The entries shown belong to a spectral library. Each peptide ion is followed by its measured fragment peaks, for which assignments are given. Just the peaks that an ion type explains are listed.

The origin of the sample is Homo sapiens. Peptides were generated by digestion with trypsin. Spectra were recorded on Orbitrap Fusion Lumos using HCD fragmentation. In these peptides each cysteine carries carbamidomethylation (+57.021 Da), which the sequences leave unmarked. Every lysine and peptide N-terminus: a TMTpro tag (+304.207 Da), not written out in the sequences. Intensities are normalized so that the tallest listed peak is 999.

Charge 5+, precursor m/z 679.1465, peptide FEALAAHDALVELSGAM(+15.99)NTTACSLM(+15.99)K
  110.071;53 H immonium
  216.097;37 int. NT
  262.085;52 int. M(+15.99)N
  267.682;152 y(2)-CH4SO++
  299.681;106 y(2)++
  305.214;67 whole tag
  356.223;66 y(3)++
  363.133;64 int. M(+15.99)NT
  451.320;580 y(1)+
  479.755;37 y(5)++
  522.794;87 b(7)++
  534.357;381 y(2)-CH4SO+
  580.307;425 b(8)++
  598.356;626 y(2)+
  615.825;916 b(9)++
  647.441;65 y(3)-CH4SO+
  652.362;62 b(3)+
  672.367;999 b(10)++
  711.440;106 y(3)+
  721.902;598 b(11)++
  734.472;75 y(4)-CH4SO+
  765.445;53 b(4)+
  786.423;973 b(12)++
  798.471;116 y(4)+
  836.485;65 b(5)+
  842.965;140 b(13)++
  843.466;172 b(13)++ isotope
  877.476;73 b(14)-H2O++
  886.480;75 b(14)++
  894.506;67 y(5)-CH4SO+
  905.986;122 b(15)-H2O++
  907.520;174 b(6)+
  914.991;54 b(15)++
  950.511;103 b(16)++
  958.501;79 y(5)+
  965.544;40 y(6)-CH4SO+
  1029.539;52 y(6)+
  1130.585;37 y(7)+
Estimated confidence: 0.90

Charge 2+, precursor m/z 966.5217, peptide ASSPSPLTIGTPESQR
  175.119;206 y(1)+
  305.214;233 whole tag
  348.257;122 a(1)+
  376.251;647 b(1)+
  390.209;394 y(3)+
  463.283;439 b(2)+
  522.320;174 a(3)+
  532.304;200 b(3)-H2O+
  550.315;768 b(3)+
  599.279;189 y(5)-NH3+
  616.304;436 y(5)+
  734.400;554 b(5)+
  774.372;531 y(7)+
  887.458;216 y(8)+
  957.514;452 precursor-H2O++
  988.504;279 y(9)+
  1045.584;140 b(8)+
  1140.661;156 b(9)-H2O+
  1158.667;185 b(9)+
  1198.640;687 y(11)+
  1285.678;139 y(12)+
  1316.739;194 b(11)+
  1382.726;999 y(13)+
  1469.756;295 y(14)+
  1556.790;765 y(15)+
Estimated confidence: 0.99

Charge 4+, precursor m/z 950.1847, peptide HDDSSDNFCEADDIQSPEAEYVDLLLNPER
  136.076;287 Y immonium
  175.119;222 y(1)+
  199.107;134 int. PE-CO
  227.102;324 int. PE
  298.139;244 int. PEA
  314.134;79 int. SPE
  384.188;146 y(3)-NH3+
  401.214;542 y(3)+
  427.182;267 int. PEAE
  442.273;98 b(1)+
  481.212;181 b(6)++
  498.230;136 y(4)-NH3+
  515.257;794 y(4)+
  538.234;408 b(7)++
  590.245;87 int. PEAEY
  611.769;410 b(8)++
  628.341;767 y(5)+
  672.328;147 b(3)+
  683.270;95 b(9)-NH3++
  691.784;170 b(9)++
  724.403;134 y(6)-NH3+
  741.425;464 y(6)+
  756.305;314 b(10)++
  791.823;144 b(11)++
  837.487;356 y(7)-NH3+
  846.392;83 b(5)+
  849.338;225 b(12)++
  854.509;422 y(7)+
  897.844;133 b(13)-H2O++
  898.342;204 b(13)-NH3++
  906.851;999 b(13)++
  961.419;234 b(6)+
  963.394;221 b(14)++
  969.535;804 y(8)+
  1027.422;185 b(15)++
  1061.929;85 b(16)-H2O++
  1062.431;120 b(16)-NH3++
  1068.604;419 y(9)+
  1070.937;130 b(16)++
  1075.462;231 b(7)+
  1194.536;81 a(8)+
  1222.531;299 b(8)+
  1231.667;342 y(10)+
  1360.711;204 y(11)+
  1431.746;172 y(12)+
  1657.840;179 y(14)+
Estimated confidence: 0.99